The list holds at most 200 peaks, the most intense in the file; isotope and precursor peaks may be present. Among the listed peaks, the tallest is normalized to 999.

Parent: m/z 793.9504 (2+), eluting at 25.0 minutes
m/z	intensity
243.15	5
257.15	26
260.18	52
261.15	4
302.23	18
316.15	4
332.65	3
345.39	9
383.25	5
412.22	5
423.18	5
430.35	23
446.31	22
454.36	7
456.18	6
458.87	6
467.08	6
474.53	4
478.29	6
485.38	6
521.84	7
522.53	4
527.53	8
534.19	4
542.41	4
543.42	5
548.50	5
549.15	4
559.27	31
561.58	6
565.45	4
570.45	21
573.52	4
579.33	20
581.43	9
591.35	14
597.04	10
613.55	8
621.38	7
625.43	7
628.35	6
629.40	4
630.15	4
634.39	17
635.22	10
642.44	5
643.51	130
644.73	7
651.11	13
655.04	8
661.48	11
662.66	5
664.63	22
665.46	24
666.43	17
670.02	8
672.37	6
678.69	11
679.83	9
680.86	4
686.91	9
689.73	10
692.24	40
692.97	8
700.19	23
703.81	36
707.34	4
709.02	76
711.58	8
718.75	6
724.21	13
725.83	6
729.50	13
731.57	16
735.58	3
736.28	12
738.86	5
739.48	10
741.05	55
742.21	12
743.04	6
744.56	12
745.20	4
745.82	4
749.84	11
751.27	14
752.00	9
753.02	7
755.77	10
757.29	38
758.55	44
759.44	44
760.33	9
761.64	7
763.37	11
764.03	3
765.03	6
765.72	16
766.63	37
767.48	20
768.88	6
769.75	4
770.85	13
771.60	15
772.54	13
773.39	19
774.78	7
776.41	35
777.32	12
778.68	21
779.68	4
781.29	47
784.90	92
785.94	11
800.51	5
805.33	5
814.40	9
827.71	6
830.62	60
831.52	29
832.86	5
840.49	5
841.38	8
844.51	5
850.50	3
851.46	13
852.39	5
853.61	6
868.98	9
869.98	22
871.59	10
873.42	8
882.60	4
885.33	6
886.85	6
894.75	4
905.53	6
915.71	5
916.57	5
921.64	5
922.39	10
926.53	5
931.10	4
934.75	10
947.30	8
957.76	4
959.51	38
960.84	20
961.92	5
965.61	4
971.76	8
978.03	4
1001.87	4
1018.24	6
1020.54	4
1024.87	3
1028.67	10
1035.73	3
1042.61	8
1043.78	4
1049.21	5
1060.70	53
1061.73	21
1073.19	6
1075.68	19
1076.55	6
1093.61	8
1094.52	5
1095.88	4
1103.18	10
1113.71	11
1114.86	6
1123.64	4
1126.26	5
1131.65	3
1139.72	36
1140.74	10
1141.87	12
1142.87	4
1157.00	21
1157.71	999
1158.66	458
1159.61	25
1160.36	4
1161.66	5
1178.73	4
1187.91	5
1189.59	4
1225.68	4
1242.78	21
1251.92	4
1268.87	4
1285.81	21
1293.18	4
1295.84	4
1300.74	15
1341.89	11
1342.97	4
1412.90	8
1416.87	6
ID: AVMKPTEGTILTVAR (confidence 0.99)
Calculated mass: 1585.8862 Da
Precursor mass error: +0.1 ppm
Bond coverage: 10 of 14
Observed mass: 1585.886 Da
Stretches of unproven order: G8-I10, V13-R15
Assigned peaks: 446.31 [y4] | 559.27 [y5] | 830.62 [y8] | 959.51 [y9] | 1060.70 [y10] | 1157.71 [y11] | 579.33 [y11 2+] | 1285.81 [y12] | 643.51 [y12 2+] | 709.02 [y13 2+] | 758.55 [y14 2+] | 430.35 [b4] | 757.29 [b7] | 1242.78 [b12] | 1139.72 [y11-H2O] | 784.90 [p-H2O 2+] | 831.52 [y8 13C] | 1061.73 [y10 13C] | 1140.74 [y11-H2O 13C] | 1158.66 [y11 13C]

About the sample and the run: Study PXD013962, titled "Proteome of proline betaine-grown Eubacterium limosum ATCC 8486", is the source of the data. Sample from Eubacterium limosum. Digest: trypsin. MS/MS acquired on Orbitrap Fusion. The fragment scans are low resolution (about ±0.5 m/z).